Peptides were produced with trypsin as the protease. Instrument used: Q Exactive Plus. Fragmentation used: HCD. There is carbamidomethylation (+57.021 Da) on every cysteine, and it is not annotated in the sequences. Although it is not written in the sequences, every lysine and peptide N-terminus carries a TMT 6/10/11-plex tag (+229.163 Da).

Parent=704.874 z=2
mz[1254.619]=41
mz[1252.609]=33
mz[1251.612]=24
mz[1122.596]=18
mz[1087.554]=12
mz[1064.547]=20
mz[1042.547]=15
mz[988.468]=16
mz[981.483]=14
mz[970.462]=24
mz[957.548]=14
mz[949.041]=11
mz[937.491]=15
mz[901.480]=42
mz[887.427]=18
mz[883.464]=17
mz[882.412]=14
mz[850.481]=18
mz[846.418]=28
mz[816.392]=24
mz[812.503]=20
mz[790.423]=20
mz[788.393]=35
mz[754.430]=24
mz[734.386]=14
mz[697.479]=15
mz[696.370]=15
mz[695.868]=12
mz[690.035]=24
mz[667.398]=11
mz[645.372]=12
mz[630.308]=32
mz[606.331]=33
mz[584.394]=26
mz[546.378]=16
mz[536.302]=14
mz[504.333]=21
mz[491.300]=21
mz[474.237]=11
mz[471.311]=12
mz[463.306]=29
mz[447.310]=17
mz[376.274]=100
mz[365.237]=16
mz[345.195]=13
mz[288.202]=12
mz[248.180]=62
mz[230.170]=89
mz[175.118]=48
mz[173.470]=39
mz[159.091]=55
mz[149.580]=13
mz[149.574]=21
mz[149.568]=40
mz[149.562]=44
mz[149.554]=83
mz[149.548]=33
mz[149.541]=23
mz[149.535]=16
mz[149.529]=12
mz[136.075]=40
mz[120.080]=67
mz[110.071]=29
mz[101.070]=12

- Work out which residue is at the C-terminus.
  Residue: arginine (R).

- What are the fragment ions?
  - immonium F, 120.080
- immonium W, 159.091
- y1, 175.118
- intact tag, 230.170
- b1, 345.195
- b2, 474.237
- p-H2O 2+, 695.868
- p-H2O 2+ 13C, 696.370
- b5, 788.393
- b6-H2O, 883.464
- b6, 901.480
- y8, 1064.547
- b7, 1087.554

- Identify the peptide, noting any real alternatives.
  DEVTNLWFR - 99%